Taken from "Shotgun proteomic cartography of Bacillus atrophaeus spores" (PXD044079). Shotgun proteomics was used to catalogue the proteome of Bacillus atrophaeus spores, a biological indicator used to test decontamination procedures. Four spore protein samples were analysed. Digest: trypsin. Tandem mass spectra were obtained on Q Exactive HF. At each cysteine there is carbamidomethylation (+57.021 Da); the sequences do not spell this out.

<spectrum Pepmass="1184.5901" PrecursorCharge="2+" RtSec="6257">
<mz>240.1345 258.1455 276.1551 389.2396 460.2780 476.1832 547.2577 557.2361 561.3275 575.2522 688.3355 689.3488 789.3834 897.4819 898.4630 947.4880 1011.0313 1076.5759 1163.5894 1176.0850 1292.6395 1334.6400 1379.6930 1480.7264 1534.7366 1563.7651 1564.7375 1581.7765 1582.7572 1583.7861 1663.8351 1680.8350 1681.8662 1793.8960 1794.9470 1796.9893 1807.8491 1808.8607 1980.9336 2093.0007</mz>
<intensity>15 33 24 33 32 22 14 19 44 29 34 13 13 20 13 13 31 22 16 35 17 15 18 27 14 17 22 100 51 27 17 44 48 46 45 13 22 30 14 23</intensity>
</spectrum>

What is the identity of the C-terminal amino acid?
It is lysine (K).

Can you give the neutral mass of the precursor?
2367.166 Da, i.e. (m/z − 1.00728) × 2.

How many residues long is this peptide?
Number of residues: 22.

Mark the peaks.
276.1551	y2+
389.2396	y3+
460.2780	y4+
561.3275	y5+
1076.5759	y9+
1292.6395	y11+
1379.6930	y12+
1480.7264	y13+
1581.7765	y14+
1680.8350	y15+
1793.8960	y16+
897.4819	y16++
1011.0313	y19++
476.1832	b5+
575.2522	b6+
688.3355	b7+
1807.8491	b17+
2093.0007	b20+
258.1455	y2-H2O+
1563.7651	y14-H2O+
1564.7375	y14-NH3+
1663.8351	y15-NH3+
557.2361	b6-H2O+
547.2577	a6+
1176.0850	p-NH3++
1808.8607	b17+ iso1

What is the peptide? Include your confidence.
1. MTDGAVLVTTSTDRDMITALEK, probability 0.99